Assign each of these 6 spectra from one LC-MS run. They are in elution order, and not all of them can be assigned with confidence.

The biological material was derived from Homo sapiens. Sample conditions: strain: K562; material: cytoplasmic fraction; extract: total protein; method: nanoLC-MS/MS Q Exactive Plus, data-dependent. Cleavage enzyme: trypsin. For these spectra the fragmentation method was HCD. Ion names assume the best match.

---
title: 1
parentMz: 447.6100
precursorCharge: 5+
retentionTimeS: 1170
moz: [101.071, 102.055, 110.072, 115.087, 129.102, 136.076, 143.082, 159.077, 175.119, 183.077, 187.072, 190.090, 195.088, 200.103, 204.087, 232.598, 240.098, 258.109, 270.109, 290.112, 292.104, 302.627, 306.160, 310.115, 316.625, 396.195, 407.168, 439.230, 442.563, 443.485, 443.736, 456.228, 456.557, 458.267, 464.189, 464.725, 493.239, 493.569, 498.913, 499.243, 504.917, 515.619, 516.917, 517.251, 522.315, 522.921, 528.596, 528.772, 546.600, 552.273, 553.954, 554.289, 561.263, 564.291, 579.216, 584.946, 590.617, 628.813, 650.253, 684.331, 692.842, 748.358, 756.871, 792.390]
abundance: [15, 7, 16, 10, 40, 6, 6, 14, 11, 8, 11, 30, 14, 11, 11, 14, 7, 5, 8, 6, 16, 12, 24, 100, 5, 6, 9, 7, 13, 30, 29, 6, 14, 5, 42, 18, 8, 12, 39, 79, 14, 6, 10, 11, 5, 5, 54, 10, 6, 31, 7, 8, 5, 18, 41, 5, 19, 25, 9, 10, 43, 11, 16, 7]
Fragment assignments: 101.071: imm(Q), 102.055: imm(E), 110.072: imm(H), 115.087: internal AA-CO, 143.082: internal AA, 159.077: internal DA-CO, 175.119: y1+, 187.072: internal DA, 195.088: b2+, 200.103: internal AQ, 204.087: b4++, 232.598: b5++, 240.098: internal QE-H2O, 258.109: internal QE, 270.109: internal GDP, 290.112: b6++, 292.104: b3-H2O+, 306.160: y2+, 310.115: b3+, 316.625: b7-H2O++, 396.195: y6++, 407.168: b4+, 464.189: b5+, 464.725: y7++, 504.917: y12+++, 528.596: y13+++, 528.772: y8++, 552.273: y14+++, 564.291: y9++, 579.216: b6+, 590.617: y15+++, 628.813: y10++, 650.253: b7+, 684.331: y11-NH3++, 692.842: y11++, 748.358: y12-NH3++, 756.871: y12++, 792.390: y13++
Match: HGDPGDAAQQEAKHREAEMR as its M+1 isotope (confidence 90%)
Molecular formula: C89H141N33O33S
Calculated mass: 2232.0090 Da
Measured neutral mass: 2233.014 Da (M+1 peak)

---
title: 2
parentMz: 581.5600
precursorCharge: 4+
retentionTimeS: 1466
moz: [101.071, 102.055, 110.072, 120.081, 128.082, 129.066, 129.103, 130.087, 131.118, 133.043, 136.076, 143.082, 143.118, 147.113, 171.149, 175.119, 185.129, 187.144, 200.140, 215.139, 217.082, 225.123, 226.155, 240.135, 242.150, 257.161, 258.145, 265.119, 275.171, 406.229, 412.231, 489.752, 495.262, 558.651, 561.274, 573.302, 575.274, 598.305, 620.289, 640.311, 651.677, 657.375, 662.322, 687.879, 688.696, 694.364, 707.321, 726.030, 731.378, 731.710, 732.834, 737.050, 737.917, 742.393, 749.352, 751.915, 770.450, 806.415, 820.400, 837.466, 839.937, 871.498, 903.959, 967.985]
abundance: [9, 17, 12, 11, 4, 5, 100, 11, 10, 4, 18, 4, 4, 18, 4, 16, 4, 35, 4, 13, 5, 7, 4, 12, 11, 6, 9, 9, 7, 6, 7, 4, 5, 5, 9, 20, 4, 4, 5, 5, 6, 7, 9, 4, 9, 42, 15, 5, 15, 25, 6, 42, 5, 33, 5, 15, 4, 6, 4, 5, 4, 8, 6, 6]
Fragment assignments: 101.071: imm(Q), 102.055: imm(E), 129.103: y1-H2O+, 130.087: y1-NH3+, 147.113: y1+, 225.123: b2-NH3+, 240.135: internal APA, 242.150: b2+, 257.161: y2-H2O+, 258.145: y2-NH3+, 275.171: y2+, 495.262: y13+++, 620.289: y5+, 651.677: y18+++, 694.364: y19+++, 707.321: y6+, 737.050: y20+++, 742.393: y13++, 751.915: b14++, 806.415: y15++, 820.400: y7+
Match: IQQRGQGAPAREPIISSEEQK as its M+1 isotope (confidence 90%)
Molecular formula: C97H164N32O34
Calculated mass: 2321.2088 Da
Measured neutral mass: 2322.211 Da (M+1 peak)

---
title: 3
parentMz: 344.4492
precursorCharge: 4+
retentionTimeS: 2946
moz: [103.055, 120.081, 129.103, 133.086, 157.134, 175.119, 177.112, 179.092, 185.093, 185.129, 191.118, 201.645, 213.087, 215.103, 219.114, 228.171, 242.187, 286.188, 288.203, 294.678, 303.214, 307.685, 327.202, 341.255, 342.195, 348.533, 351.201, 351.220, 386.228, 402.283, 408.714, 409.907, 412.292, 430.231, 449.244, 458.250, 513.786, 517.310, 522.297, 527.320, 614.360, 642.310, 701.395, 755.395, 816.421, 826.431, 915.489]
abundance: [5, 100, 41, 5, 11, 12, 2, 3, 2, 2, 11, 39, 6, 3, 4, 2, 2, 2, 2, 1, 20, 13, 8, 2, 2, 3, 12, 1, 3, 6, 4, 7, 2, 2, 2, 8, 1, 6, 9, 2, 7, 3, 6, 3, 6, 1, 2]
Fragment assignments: 120.081: imm(F), 157.134: internal AL-CO, 175.119: y1+, 185.093: internal SP, 185.129: internal AL, 191.118: a2+, 201.645: y3++, 213.087: internal PD, 215.103: internal VD, 219.114: b2+, 228.171: internal KV, 242.187: internal LK, 286.188: y2-NH3+, 303.214: y2+, 307.685: y5++, 341.255: internal LKV, 342.195: y6-H2O++, 348.533: y9+++, 351.201: y6++, 386.228: y10+++, 402.283: y3+, 408.714: y7++, 409.907: y11+++, 412.292: internal ALKV, 430.231: internal KVDS, 449.244: y8-H2O++, 458.250: y8++, 513.786: y9-NH3++, 517.310: y4+, 522.297: y9++, 614.360: y5+, 701.395: y6+, 816.421: y7+, 915.489: y8+
Match: FALKVDSPDVKR (confidence 99%)
Molecular formula: C62H103N17O18
Calculated mass: 1373.7667 Da
Error: +0.7 ppm
Measured neutral mass: 1373.768 Da

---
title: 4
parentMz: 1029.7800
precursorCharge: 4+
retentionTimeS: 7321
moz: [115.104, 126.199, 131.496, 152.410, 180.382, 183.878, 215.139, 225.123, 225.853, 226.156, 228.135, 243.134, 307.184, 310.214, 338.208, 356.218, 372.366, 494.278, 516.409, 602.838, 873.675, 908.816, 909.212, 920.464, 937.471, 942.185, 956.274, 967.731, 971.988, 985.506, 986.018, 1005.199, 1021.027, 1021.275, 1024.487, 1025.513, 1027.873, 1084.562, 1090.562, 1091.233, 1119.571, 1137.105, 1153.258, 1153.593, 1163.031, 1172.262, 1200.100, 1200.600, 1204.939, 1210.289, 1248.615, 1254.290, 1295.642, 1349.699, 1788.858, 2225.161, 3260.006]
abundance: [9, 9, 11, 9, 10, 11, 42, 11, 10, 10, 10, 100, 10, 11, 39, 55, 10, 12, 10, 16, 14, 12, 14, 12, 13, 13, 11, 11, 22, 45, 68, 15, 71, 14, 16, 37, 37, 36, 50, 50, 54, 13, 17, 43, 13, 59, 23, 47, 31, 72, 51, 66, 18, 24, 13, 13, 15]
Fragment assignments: 215.139: a2+, 225.123: b2-H2O+, 228.135: internal VQ, 243.134: b2+, 338.208: b3-H2O+, 356.218: b3+, 602.838: y10++, 985.506: y17++, 1027.873: y29+++, 1084.562: y19++, 1090.562: y31+++, 1119.571: y32+++, 1153.258: y33+++, 1153.593: y33+++ isotope, 1172.262: y34+++, 1200.100: y22++, 1200.600: y22++ isotope, 1210.289: y35+++, 1788.858: b35-NH3++
Match: ELLMNGTSSTAEAIGLKGSSPTPPC[Carbamidomethyl]SPVQPSKQLEYLAR as its M+1 isotope (confidence 85%); alternatively anything else (confidence 15%)
Molecular formula: C177H292N48O60S2
Calculated mass: 4114.0715 Da
Measured neutral mass: 4115.091 Da (M+1 peak)

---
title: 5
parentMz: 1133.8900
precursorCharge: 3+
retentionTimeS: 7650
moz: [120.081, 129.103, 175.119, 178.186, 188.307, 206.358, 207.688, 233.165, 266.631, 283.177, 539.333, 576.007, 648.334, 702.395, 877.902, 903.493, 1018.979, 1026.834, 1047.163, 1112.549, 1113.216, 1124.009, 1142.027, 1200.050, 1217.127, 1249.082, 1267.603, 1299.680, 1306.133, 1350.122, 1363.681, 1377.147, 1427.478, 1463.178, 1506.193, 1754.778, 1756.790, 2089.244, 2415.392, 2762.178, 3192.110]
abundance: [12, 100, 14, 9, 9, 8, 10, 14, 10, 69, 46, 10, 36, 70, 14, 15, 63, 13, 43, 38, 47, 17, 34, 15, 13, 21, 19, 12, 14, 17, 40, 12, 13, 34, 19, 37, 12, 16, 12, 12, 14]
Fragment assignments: 120.081: imm(F), 175.119: y1+, 233.165: a2+, 283.177: internal PGK, 539.333: y5+, 648.334: b6+, 702.395: y6+, 877.902: y15++, 903.493: b9+, 1018.979: y18++, 1047.163: y29+++, 1112.549: parent-CH4SO+++, 1142.027: y20++, 1249.082: y22++, 1267.603: y11+, 1363.681: b13+, 1506.193: y28++, 1754.778: y15+
Match: FLKSGDAAIVDM[Oxidation]VPGKPMC[Carbamidomethyl]VESFSDYPPLGR (confidence 90%)
Molecular formula: C151H235N37O46S3
Calculated mass: 3398.6349 Da
Error: +3.9 ppm
Measured neutral mass: 3398.648 Da

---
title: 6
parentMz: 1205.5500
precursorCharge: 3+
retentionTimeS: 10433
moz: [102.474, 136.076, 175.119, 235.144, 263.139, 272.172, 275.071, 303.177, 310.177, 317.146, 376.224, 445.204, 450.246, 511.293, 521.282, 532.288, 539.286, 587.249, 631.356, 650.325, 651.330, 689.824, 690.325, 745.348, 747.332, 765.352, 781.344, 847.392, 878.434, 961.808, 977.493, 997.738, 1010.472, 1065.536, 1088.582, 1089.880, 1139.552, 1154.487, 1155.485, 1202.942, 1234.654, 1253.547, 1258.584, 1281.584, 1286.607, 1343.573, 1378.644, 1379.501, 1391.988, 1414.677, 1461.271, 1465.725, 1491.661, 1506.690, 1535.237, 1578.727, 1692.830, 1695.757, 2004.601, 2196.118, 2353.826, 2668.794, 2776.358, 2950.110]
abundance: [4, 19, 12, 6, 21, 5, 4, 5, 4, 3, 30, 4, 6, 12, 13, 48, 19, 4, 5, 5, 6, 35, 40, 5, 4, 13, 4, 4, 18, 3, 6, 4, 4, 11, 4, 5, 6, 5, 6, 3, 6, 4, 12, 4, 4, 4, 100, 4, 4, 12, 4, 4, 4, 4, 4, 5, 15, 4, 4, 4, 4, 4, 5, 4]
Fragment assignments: 136.076: imm(Y), 175.119: y1+, 235.144: a2+, 263.139: b2+, 303.177: y2+, 317.146: internal SSAA, 376.224: b3+, 450.246: y3+, 511.293: a4+, 521.282: y4+, 539.286: b4+, 650.325: y5+, 689.824: y12++, 690.325: y12++ isotope, 745.348: y13-H2O++, 765.352: y6+, 781.344: y14-NH3++, 847.392: b7-NH3+, 878.434: y7+, 1139.552: b9+, 1281.584: y11+, 1286.607: b10+, 1378.644: y12+, 1414.677: b11+, 1578.727: y14+
Match: YVLYPNNFQFQYDVSSAAQ[Deamidated]PGC[Carbamidomethyl]SVLDEAFQR (confidence 55%); alternatively YVLYPNNFQFQYDVSSAAQPGC[Carbamidomethyl]SVLDEAFQR as its M+1 isotope (confidence 35%); alternatively anything else (confidence 10%)
Measured neutral mass: 3613.628 Da